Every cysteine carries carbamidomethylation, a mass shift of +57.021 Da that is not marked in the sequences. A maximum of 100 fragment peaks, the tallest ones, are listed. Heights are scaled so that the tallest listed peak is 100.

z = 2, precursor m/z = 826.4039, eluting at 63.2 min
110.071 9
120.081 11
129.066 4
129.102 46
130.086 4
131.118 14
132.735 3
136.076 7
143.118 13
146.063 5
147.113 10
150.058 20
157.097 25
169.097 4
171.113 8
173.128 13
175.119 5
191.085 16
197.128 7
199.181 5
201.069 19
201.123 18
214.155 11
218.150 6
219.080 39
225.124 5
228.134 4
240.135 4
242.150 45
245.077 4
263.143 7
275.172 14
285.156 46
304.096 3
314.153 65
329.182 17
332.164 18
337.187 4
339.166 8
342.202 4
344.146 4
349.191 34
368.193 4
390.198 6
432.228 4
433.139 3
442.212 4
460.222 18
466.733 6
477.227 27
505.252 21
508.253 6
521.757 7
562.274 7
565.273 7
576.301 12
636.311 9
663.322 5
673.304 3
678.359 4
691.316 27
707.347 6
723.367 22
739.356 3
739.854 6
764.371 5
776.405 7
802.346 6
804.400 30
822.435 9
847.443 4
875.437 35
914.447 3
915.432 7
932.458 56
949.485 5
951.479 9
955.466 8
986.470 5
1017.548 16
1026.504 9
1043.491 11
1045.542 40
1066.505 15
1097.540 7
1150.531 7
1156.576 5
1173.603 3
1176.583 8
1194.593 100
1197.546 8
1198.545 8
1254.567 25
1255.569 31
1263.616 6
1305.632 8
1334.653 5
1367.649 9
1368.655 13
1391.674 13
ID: GVQLGMDEVFVSDGAK (confidence 0.99)
Modified residues: none | Molecular formula: C71H114N18O25S | Explained intensity: 29% | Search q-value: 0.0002 | Precursor neutral mass: 1650.793 Da
Interpreted peaks: 120.08 -> immonium F | 129.10 -> a2 | 130.09 -> y1-NH3 | 147.11 -> y1 | 157.10 -> b2 | 201.12 -> y2-NH3 | 218.15 -> y2 | 275.17 -> y3 | 285.16 -> b3 | 304.10 -> internal GMD | 344.15 -> internal DEV | 390.20 -> y4 | 433.14 -> internal GMDE | 477.23 -> y5 | 576.30 -> y6 | 723.37 -> y7 | 739.36 -> y14-H2O++ | 822.44 -> y8 | 951.48 -> y9 | 1066.51 -> y10 | 1197.55 -> y11 | 1198.55 -> y11 isotope | 1254.57 -> y12 | 1255.57 -> y12 isotope | 1367.65 -> y13 | 1368.66 -> y13 isotope

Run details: Digestion was done with trypsin. MS instrument: Orbitrap Exploris 480 | fragmentation: HCD.